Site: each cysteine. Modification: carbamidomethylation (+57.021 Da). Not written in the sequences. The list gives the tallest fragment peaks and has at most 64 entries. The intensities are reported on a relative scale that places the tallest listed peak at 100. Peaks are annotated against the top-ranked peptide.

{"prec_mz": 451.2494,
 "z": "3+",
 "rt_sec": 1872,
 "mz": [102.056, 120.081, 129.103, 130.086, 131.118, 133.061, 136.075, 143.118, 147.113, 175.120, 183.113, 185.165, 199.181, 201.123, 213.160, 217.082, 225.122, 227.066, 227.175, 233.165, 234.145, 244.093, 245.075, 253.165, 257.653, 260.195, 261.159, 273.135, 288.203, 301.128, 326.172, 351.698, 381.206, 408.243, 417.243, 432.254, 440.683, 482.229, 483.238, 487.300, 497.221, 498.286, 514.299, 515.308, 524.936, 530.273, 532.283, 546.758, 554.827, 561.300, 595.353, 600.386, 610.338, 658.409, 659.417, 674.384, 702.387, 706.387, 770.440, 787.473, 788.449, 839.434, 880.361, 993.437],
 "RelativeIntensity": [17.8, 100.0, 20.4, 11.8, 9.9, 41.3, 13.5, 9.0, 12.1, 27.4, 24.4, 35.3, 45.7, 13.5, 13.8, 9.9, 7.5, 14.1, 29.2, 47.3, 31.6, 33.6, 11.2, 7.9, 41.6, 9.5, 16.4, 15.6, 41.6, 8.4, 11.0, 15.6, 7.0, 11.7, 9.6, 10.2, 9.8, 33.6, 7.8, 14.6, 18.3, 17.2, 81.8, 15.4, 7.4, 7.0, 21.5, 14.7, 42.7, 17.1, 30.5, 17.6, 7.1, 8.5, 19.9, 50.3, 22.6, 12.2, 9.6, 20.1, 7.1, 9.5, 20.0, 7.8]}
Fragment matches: imm(E) (102.056), y1 (175.120), b2-NH3 (227.066), b2 (244.093), y4++ (257.653), y2 (288.203), int(PLD) (326.172), y3 (417.243), y8++ (498.286), y4 (514.299), y9++ (554.827), b6-NH3 (706.387)
Best hit: DQIRPLDPEIR (99%)
Molecular formula: C58H98N18O19
Precursor mass error: +0.6 ppm
Explained intensity: 26%
From protein: MICOS complex subunit MIC60 (PSYICH_LOCUS14393, A0A9P0D8Y2)
Order taken from the database: D1-Q2, R4-D7
Likely interfering peptide: ILLESAVR, 2+, precursor 450.78. Ions: b2 (227.175), y4 (432.254), y5 (561.300), y6 (674.384), y7 (787.473)

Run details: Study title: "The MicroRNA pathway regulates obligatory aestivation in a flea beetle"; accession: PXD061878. Sample species: Psylliodes chrysocephalus. Sample details: material: whole body, adult females (pool of 4). Enzymatic digestion was performed using trypsin. Mass spectrometer Q Exactive, fragmentation HCD.